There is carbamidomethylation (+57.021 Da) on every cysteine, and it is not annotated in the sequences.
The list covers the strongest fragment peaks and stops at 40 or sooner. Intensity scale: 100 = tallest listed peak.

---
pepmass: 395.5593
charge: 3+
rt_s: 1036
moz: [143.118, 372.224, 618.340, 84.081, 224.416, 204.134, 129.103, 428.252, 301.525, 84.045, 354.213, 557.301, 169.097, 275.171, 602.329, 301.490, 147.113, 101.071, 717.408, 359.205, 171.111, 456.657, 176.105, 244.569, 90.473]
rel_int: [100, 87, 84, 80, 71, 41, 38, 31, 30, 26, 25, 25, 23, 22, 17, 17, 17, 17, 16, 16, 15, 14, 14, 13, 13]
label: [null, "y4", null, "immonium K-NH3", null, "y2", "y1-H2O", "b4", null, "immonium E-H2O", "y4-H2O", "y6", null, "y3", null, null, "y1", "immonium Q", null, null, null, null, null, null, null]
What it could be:
1. KVAEVTGQPAGK (99%)
Formula: C51H89N15O17; Calculated monoisotopic mass: 1183.6561 Da; Mass error: -0.0 ppm; Matched intensity: 48%; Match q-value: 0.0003; Organism: Streptomyces peucetius; Residues the ladder does not order: K1-E4, V5-T6, G7-Q8

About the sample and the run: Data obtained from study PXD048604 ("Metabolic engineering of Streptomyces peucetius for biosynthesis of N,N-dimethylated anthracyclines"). Species: Streptomyces peucetius subsp. caesius. Enzyme: trypsin. MS2 spectra: HCD, acquired on Q Exactive HF.